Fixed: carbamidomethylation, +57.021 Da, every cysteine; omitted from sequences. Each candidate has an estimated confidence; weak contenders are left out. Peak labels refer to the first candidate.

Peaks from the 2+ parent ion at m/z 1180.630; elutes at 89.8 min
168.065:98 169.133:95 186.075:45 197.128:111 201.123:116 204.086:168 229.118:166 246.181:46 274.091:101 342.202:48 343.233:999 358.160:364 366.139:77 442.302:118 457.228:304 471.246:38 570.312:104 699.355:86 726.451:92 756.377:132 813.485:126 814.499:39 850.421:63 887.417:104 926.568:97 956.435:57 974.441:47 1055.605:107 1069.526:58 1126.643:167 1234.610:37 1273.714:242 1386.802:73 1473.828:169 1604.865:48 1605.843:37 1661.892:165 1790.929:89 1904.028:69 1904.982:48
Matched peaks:
m/z 246.181: y2 +VK
m/z 343.233: y3 +P
m/z 442.302: y4 +V
m/z 726.451: y7 +GNL
m/z 813.485: y8 +S
m/z 926.568: y9 +L
m/z 1055.605: y10 +E
m/z 1126.643: y11 +A
m/z 1273.714: y12 +F
m/z 1386.802: y13 +L
m/z 1473.828: y14 +S
m/z 1604.865: y15 +M
m/z 1661.892: y16 +G
m/z 1790.929: y17 +E
m/z 1904.028: y18 +L
m/z 229.118: b2 +DI
m/z 358.160: b3 +E
m/z 457.228: b4 +V
m/z 570.312: b5 +L
m/z 699.355: b6 +E
m/z 756.377: b7 +G
m/z 887.417: b8 +M
m/z 974.441: b9 +S
m/z 1234.610: b11 +LF
m/z 956.435: b9-H2O
m/z 1069.526: b10-H2O
m/z 201.123: a2
m/z 169.133: internal VP-CO
m/z 197.128: internal VP
m/z 342.202: internal IEV
m/z 471.246: internal EVLE
Call: DIEVLEGMSLFAELSGNLVPVK
Estimated confidence: almost certain, 99%
Also possible: none
Modified residues: none
Calculated monoisotopic mass: 2359.2345 Da
Bond coverage: 17 of 21
Neutral mass: 2359.245 Da
Order not shown by the fragments: D1-I2, G16-L18, V21-K22

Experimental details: Organism: Homo sapiens. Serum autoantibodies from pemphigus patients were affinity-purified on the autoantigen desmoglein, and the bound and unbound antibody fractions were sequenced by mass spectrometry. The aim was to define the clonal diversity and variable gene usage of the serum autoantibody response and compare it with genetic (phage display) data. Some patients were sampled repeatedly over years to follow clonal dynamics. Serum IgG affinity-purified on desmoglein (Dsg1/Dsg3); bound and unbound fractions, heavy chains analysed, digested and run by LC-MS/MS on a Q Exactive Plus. Digest: trypsin. Ions fragmented via HCD.